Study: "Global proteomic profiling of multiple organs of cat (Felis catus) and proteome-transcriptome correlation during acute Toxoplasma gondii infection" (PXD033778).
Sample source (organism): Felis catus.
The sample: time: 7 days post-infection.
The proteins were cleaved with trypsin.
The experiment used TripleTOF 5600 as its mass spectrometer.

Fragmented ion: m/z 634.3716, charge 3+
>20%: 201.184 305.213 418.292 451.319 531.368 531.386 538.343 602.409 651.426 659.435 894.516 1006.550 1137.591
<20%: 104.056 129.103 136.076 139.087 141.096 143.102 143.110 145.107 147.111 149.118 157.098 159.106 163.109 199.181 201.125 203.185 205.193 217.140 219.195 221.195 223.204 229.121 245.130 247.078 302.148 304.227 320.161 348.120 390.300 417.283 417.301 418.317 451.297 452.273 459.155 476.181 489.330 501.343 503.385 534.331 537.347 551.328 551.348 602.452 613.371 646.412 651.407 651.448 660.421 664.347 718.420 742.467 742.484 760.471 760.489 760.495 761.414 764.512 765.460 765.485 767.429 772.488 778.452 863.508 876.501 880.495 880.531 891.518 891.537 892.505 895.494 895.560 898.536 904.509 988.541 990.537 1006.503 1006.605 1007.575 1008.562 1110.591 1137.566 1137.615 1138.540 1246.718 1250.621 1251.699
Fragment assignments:
- 104.06: immonium M
- 201.13: int IS
- 245.13: int MI
- 305.21: tag ion
- 348.12: int TMD
- 390.30: a1
- 418.29: b1
- 451.32: y1
- 476.18: int QTMD
- 503.39: a2
- 531.39: b2
- 538.34: y2
- 651.43: y3
- 659.44: b3
- 742.48: b4-H2O
- 760.49: b4
- 764.51: y4
- 891.54: b5
- 895.56: y5
- 988.54: b6-H2O
- 1006.55: b6
- 1137.59: b7
Matches:
- [+304.2054]-LLQTMDMIISK[+304.2054] (firm, 99%)
Theoretical neutral mass: 1900.0987 Da; Precursor mass error: -3.0 ppm; Bonds covered: 10 of 10; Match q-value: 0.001; Organism: Felis catus; Residues the ladder does not order: none